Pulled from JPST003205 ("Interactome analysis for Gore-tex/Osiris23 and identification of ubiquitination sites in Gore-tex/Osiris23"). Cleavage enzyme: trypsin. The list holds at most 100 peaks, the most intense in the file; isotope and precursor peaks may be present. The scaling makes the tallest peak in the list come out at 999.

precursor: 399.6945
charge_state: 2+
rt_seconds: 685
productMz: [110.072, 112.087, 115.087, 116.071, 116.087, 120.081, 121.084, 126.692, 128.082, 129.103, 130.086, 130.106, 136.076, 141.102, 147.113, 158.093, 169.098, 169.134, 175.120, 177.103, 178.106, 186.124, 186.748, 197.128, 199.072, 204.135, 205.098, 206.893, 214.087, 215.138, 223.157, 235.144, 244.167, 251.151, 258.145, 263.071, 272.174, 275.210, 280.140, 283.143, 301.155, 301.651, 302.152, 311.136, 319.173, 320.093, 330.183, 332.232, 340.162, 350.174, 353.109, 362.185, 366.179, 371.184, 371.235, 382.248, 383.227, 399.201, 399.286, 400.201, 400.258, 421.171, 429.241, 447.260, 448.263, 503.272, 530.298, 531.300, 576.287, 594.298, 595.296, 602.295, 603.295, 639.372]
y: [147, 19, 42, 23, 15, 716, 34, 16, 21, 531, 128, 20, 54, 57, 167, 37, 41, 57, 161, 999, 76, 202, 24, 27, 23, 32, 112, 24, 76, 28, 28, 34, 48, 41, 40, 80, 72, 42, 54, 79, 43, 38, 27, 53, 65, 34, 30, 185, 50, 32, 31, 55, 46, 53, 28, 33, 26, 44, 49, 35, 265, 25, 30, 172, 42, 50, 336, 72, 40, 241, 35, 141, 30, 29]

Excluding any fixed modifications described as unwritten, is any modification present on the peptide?
Yes, the following: oxidation on M3.

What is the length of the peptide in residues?
The peptide has 7 residues.

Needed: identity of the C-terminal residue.
K, lysine.

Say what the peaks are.
y1 = 147.113; y2 = 275.210; y3 = 332.232; y4 = 447.260; y5 = 594.298; y6²⁺ = 371.184; b2 = 205.098; y1-H2O = 129.103; y1-NH3 = 130.086; y5-CH4SO = 530.298; y5-H2O = 576.287; y6-H2O²⁺ = 362.185; a2 = 177.103; GK internal = 186.124; M(ox)D internal = 263.071; DGK internal = 301.155; M(ox)DG internal = 320.093; imm. F = 120.081; imm. F iso1 = 121.084; y1-H2O iso1 = 130.106; a2 iso1 = 178.106; y4 iso1 = 448.263; y5-CH4SO iso1 = 531.300

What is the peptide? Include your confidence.
GFM(ox)DGKK - 0.99

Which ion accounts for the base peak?
The identity of the m/z 177.103 peak is a2: the first 2 residues (GF), charge 1+, minus CO.